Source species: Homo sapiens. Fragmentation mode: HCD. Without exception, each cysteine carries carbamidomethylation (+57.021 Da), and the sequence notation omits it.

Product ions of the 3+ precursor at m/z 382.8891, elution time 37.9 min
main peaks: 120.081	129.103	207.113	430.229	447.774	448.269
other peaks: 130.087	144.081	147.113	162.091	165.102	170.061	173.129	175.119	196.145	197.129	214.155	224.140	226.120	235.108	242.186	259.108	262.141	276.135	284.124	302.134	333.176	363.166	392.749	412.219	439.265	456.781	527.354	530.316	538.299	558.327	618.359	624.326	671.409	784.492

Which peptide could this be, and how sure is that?
1. SFQILKPADK 0.99

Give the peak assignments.
Imm-F at 120.08, y1-H2O at 129.10, y1-NH3 at 130.09, y1 at 147.11, a2 at 207.11, b2 at 235.11, int(LK) at 242.19, y2 at 262.14, int(FQ) at 276.14, int(PAD) at 284.12, y3 at 333.18, b3 at 363.17, y7++ at 392.75, y4-H2O at 412.22, y4 at 430.23, y8-H2O++ at 447.77, y8-NH3++ at 448.27, y8++ at 456.78, y9++ at 530.32, y5 at 558.33, y6 at 671.41, y7 at 784.49

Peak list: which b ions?
b2 and b3.

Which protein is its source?
Serine/threonine-protein phosphatase PP1-alpha catalytic subunit (PPP1CA, P62136), residues 292 to 301.